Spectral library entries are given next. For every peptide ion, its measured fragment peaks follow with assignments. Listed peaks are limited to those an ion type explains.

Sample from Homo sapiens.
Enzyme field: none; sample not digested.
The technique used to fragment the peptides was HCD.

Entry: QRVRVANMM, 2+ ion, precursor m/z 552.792
101.071   8 (a1); 104.053   100 (imm. M)
150.059   41 (y1); 171.113   8 (int(VA))
186.088   11 (int(AN)); 262.159   11 (b4-NH3++)
268.141   28 (b2-NH3); 270.672   28 (b4++)
281.100   24 (y2); 285.168   14 (b2)
311.695   13 (b5-NH3++); 347.214   11 (b6-NH3++)
355.727   10 (b6++); 404.232   12 (b7-NH3++)
412.747   39 (b7++); 478.265   17 (b8++)
523.315   19 (b4-NH3); 543.784   28 (p-H2O++)
544.282   56 (p-NH3++); 622.379   31 (b5-NH3)
693.416   48 (b6-NH3); 721.357   8 (y6)
807.459   79 (b7-NH3); 820.419   29 (y7)
938.495   11 (b8-NH3); 959.500   10 (y8-NH3)
ID confidence: very high, 99%

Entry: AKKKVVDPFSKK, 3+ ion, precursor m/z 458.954
101.107   4 (imm. K); 120.081   7 (imm. F)
129.102   100 (y1-H2O); 130.086   9 (y1-NH3)
147.113   10 (y1); 200.139   7 (b2)
257.197   15 (y2-H2O); 275.206   8 (y2)
278.203   4 (b5++); 294.680   3 (y5-H2O++)
303.684   20 (y5++); 327.736   3 (b6++)
328.235   4 (b3); 332.160   5 (int(PFS))
356.267   3 (int(KKV)); 362.241   17 (y3)
385.250   5 (b7++); 433.783   3 (b8++)
456.333   4 (b4); 509.309   18 (y4)
555.400   7 (b5); 588.359   8 (y10++)
606.363   31 (y5); 721.390   5 (y6)
820.460   5 (y7); 919.537   6 (y8)
ID confidence: very high, 99%